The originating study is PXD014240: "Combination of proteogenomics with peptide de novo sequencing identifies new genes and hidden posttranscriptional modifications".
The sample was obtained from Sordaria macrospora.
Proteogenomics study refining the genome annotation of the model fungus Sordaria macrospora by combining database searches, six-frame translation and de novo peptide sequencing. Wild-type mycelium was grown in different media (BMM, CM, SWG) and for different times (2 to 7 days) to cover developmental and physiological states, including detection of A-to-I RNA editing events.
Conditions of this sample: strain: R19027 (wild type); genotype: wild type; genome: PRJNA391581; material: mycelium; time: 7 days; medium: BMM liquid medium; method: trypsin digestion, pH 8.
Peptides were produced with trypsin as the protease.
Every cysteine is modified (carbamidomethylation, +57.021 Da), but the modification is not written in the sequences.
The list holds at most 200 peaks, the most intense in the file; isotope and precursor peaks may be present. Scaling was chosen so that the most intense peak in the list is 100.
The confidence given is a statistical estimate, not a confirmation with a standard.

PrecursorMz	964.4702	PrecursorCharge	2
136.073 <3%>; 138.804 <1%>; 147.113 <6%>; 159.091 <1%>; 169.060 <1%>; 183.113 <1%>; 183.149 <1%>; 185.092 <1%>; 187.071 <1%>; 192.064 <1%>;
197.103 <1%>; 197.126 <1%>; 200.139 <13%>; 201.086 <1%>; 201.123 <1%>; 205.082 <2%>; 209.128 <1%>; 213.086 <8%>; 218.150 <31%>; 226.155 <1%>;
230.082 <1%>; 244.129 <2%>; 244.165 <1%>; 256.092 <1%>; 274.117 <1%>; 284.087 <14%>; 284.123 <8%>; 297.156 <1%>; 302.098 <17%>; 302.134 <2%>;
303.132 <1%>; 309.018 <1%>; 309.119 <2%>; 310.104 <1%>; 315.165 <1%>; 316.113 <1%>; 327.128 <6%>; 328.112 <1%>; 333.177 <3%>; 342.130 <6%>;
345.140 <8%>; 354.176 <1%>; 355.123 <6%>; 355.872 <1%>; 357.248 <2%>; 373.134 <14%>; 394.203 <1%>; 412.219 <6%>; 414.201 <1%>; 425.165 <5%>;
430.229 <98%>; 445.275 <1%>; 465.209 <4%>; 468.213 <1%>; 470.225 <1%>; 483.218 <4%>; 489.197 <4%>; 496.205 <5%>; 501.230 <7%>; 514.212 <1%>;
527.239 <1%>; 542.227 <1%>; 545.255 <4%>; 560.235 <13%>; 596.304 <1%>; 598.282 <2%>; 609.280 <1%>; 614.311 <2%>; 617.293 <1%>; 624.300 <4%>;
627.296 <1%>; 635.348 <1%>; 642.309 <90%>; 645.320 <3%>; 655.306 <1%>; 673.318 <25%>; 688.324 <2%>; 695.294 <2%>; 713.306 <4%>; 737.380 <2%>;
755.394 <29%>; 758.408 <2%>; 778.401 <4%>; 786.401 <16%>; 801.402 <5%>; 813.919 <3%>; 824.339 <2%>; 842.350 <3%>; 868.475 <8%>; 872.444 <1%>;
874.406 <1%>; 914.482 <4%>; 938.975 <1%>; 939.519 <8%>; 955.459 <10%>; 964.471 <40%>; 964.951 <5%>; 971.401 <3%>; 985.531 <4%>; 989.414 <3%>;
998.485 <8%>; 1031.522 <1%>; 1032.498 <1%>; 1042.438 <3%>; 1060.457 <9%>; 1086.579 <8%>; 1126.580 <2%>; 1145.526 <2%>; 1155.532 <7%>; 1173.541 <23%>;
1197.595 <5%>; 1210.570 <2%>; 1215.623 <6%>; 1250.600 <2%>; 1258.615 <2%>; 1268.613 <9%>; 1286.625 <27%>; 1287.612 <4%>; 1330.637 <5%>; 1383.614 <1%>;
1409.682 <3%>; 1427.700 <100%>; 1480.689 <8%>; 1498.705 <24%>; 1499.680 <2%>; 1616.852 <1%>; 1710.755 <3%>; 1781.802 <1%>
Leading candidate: EGDAKPDEFAIIPDPDAK
Probability correct: 99%
PTMs: none | Elemental formula: C85H130N20O31 | Theoretical neutral mass: 1926.9211 Da | Mass error: +2.5 ppm | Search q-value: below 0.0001 | Protein's organism: Sordaria macrospora | Neutral mass: 1926.926 Da | Residues the ladder does not order: E1-G2
Interpreted peaks: 1427.700 y13 | 430.229 y4 | 642.309 y6 | 964.471 p²⁺ | 218.150 y2 | 755.394 y7 | 1286.625 b12 | 673.318 int. PDEFAI | 1498.705 b14 | 1173.541 b11 | 302.098 b3 | 373.134 b4 | 284.087 b3-H2O | 560.235 int. PDEFA | 200.139 y2-H2O | 955.459 p-H2O²⁺ | 1268.613 b12-H2O | 1060.457 b10 | 1086.579 y10 | 213.086 int. PD | 1480.689 b14-H2O | 939.519 y9 | 284.123 int. PDA | 868.475 y8 | 345.140 a4 | 501.230 b5 | 1155.532 b11-H2O | 342.130 int. PDE | 355.123 b4-H2O | 1215.623 y11 | 412.219 y4-H2O | 147.113 y1 | 496.205 int. PDPDA | 425.165 int. PDPD | 624.300 y6-H2O | 489.197 int. PDEF | 713.306 b7 | 545.255 y5 | 778.401 y14²⁺ | 483.218 b5-H2O | 813.919 y15²⁺ | 1042.438 b10-H2O | 989.414 b9 | 842.350 b8 | 971.401 b9-H2O | 333.177 y3 | 1409.682 y13-H2O | 598.282 b6 | 695.294 b7-H2O | 824.339 b8-H2O | 737.380 y7-H2O | 315.165 y3-H2O | 185.092 int. PD-CO | 187.071 b2 | 470.225 int. KPDE | 169.060 b2-H2O | 201.123 y2-NH3 | 328.112 int. DPD | 226.155 int. KP